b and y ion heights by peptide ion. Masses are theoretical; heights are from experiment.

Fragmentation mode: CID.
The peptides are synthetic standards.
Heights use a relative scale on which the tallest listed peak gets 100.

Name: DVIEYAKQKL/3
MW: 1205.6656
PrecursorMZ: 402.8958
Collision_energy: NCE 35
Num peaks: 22
132.102 1 y1
215.103 9 b2
258.679 1 y4^2
260.197 1 y2
294.197 1 y5^2
328.187 1 b3
375.729 1 y6^2
388.255 1 y3
410.216 1 b7^2
440.250 7 y7^2
457.229 1 b4
496.792 100 y8^2
516.350 1 y4
538.293 1 b9^2
546.327 1 y9^2
587.388 1 y5
620.293 1 b5
691.330 1 b6
750.451 1 y6
819.425 1 b7
879.493 1 y7
947.483 1 b8

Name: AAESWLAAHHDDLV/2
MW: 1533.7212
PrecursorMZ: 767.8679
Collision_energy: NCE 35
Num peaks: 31
231.170 1 y2
272.124 1 b3
346.197 1 y3
359.156 1 b4
439.212 1 y8^2
461.224 1 y4
469.230 1 b9^2
537.759 2 b10^2
545.235 3 b5
595.273 7 b11^2
598.283 7 y5
632.309 12 y11^2
652.786 98 b12^2
658.320 4 b6
696.831 8 y12^2
709.328 100 b13^2
729.357 4 b7
732.349 5 y13^2
735.342 17 y6
800.394 2 b8
806.379 14 y7
877.416 28 y8
937.453 7 b9
990.500 18 y9
1074.512 5 b10
1176.580 5 y10
1189.538 2 b11
1263.612 4 y11
1304.565 2 b12
1392.654 1 y12
1417.650 1 b13

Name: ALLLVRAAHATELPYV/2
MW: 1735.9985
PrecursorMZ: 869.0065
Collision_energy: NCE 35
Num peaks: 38
281.150 3 y2
298.213 2 b3
378.202 47 y3
404.774 1 b8^2
411.297 3 b4
465.240 1 y8^2
473.303 5 b9^2
491.286 12 y4
508.822 6 b10^2
510.365 3 b5
536.277 2 y10^2
559.346 6 b11^2
614.328 1 y11^2
620.329 2 y5
623.867 54 b12^2
663.862 2 y12^2
666.466 16 b6
680.409 36 b13^2
720.404 5 y13^2
721.377 6 y6
737.503 7 b7
792.414 10 y7
808.540 28 b8
810.467 99 b15^2
833.488 4 y15^2
929.473 16 y8
945.599 29 b9
1000.510 3 y9
1016.636 25 b10
1071.547 3 y10
1117.684 12 b11
1227.648 5 y11
1246.727 22 b12
1326.716 2 y12
1359.811 100 b13
1439.801 1 y13
1456.863 1 b14
1552.885 1 y14

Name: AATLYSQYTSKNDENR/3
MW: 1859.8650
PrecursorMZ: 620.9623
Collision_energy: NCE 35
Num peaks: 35
175.119 1 y1
244.129 3 b3
289.162 2 y2
324.141 1 y5^2
357.213 4 b4
388.188 1 y6^2
418.204 4 y3
431.704 2 y7^2
482.228 3 y8^2
520.277 3 b5
533.231 3 y4
563.760 3 y9^2
607.309 2 b6
607.806 2 b11^2
627.789 1 y10^2
647.274 4 y5
664.828 2 b12^2
671.305 30 y11^2
722.341 4 b13^2
735.367 1 b7
752.837 100 y12^2
775.369 1 y6
786.862 1 b14^2
809.379 22 y13^2
843.884 1 b15^2
859.903 33 y14^2
862.401 1 y7
895.421 1 y15^2
898.430 1 b8
963.449 1 y8
999.478 1 b9
1086.510 1 b10
1126.512 1 y9
1214.605 1 b11
1504.666 1 y12

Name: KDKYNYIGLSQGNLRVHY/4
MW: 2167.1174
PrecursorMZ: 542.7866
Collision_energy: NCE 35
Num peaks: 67
160.074 1 y2^2
179.101 1 b4^3
182.081 3 y1
186.616 1 b3^2
192.108 1 y4^3
209.608 1 y3^2
217.115 1 b5^3
244.129 1 b2
268.147 1 b4^2
271.469 1 b6^3
287.658 1 y4^2
309.164 1 b7^3
319.140 3 y2
325.169 1 b5^2
328.171 1 b8^3
329.510 2 y8^3
344.200 1 y5^2
358.521 1 y9^3
394.877 1 b10^3
396.216 2 y10^3
406.701 3 b6^2
415.223 1 y11^3
429.733 5 y7^2
437.563 2 b11^3
452.918 7 y12^3
456.570 1 b12^3
463.243 1 b7^2
491.753 2 b8^2
493.762 4 y8^2
494.584 3 b13^3
507.272 2 y13^3
532.279 9 b14^3
535.287 1 b4
537.278 1 y9^2
545.286 1 y14^3
548.295 2 b9^2
574.310 6 y4
584.313 3 b15^3
591.811 1 b10^2
593.820 11 y10^2
599.641 1 y15^3
617.336 1 b16^3
622.331 100 y11^2
642.339 4 y16^3
649.330 4 b5
678.873 15 y12^2
684.351 2 b12^2
687.394 2 y5
741.373 2 b13^2
760.404 3 y13^2
801.437 6 y6
812.394 4 b6
817.426 1 y14^2
858.458 5 y7
875.965 1 b15^2
898.958 2 y15^2
925.478 8 b7
925.500 8 b16^2
982.499 1 b8
986.517 1 y8
1020.518 1 y17^2
1073.549 1 y9
1095.583 1 b9
1182.615 1 b10
1186.633 1 y10
1243.654 1 y11
1481.738 1 b13

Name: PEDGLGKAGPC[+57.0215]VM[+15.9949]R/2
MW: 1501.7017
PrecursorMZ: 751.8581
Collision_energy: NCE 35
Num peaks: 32
227.103 5 b2
322.154 2 y2
342.130 28 b3
349.179 1 b7^2
399.151 8 b4
413.209 1 b9^2
421.223 3 y3
496.244 5 y9^2
512.235 18 b5
569.257 7 b6
581.253 100 y4
581.297 100 y11^2
591.285 1 b12^2
638.810 83 y12^2
664.802 2 b13^2
678.306 29 y5
697.352 56 b7
703.332 9 y13^2
735.328 84 y6
768.389 28 b8
806.365 90 y7
825.410 18 b9
922.463 3 b10
934.460 20 y8
991.481 54 y9
1082.494 2 b11
1104.565 5 y10
1161.587 16 y11
1181.562 7 b12
1276.614 3 y12
1328.597 7 b13
1405.656 1 y13

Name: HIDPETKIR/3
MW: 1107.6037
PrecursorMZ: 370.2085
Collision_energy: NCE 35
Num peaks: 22
175.119 11 y1
208.653 3 y3^2
232.119 1 b4^2
251.150 29 b2
259.176 98 y4^2
288.203 24 y2
296.640 3 b5^2
323.698 4 y5^2
347.164 5 b6^2
366.177 5 b3
372.224 3 y6^2
416.298 17 y3
429.738 12 y7^2
463.230 6 b4
467.753 3 b8^2
486.280 16 y8^2
517.346 100 y4
592.273 36 b5
646.388 27 y5
693.320 1 b6
743.441 1 y6
821.415 1 b7